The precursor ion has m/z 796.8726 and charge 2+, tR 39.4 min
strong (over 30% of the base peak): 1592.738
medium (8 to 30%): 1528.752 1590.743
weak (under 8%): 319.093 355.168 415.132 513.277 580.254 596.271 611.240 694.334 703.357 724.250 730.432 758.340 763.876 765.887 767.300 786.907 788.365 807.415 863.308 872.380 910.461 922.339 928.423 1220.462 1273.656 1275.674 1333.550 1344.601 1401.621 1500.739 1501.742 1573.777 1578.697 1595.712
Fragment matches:
319.093 → b2
730.432 → y6
788.365 → precursor-17^2
863.308 → b7
1220.462 → b10
1333.550 → b11
1592.738 → precursor
Call: [Acetyl]-M[Oxidation]EADKDDTQQILK 90%
Formula: C65H109N17O27S
Calculated mass: 1591.7400 Da
Precursor mass error: -5.8 ppm
Backbone bonds with an ion: 4 of 12
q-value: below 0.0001
From protein: N-myc-interactor (NMI, Q13287)
Species: Homo sapiens
Measured neutral mass: 1591.731 Da
Order not shown by the fragments: M1-E2, A3-D7, T8-Q10, L12-K13

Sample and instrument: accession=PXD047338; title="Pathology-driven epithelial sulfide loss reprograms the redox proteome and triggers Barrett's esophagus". The sample was taken from Homo sapiens. Recorded for this sample: material: esophageal biopsy. The digestion used trypsin. Analysis was carried out on timsTOF Pro 2.